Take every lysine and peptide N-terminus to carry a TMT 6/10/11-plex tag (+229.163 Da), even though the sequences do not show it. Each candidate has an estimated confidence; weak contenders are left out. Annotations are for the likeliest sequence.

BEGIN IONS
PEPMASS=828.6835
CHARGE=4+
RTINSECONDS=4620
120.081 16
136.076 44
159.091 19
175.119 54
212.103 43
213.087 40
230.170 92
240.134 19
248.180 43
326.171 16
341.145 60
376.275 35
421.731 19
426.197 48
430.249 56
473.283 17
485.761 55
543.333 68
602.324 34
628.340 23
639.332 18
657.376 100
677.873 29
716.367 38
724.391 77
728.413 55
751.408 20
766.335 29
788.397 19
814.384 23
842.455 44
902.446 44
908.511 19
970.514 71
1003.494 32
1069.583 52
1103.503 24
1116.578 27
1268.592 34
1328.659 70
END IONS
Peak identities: y1 175.119 | y6 724.391 | y8 908.511 | b9-18 1069.583 | Imm-Y 136.076 | tag ion 230.170
Sequence: TGIVLDSGDGVTHTVPIYEGYALPHAIMR
Confidence: 55%
Alternative assignments: -
Neutral mass: 3310.705 Da

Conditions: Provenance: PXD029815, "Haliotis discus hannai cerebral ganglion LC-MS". The biological source of the sample is Haliotis discus hannai. The study asks why abalone movement behaviour differs between day and night. Cerebral ganglia of Haliotis discus hannai were collected at midnight (group D) and noon (group L) and compared by TMT quantitative proteomics; the labelled peptide mix was fractionated into 10 fractions, each run once. The sample: run type: fraction series; material: cerebral ganglion; time of day: 00:00 (group D) and 12:00 (group L) mixed in TMT set. The proteins were cleaved with trypsin. The instrument was LTQ FT, and the fragmentation method was HCD.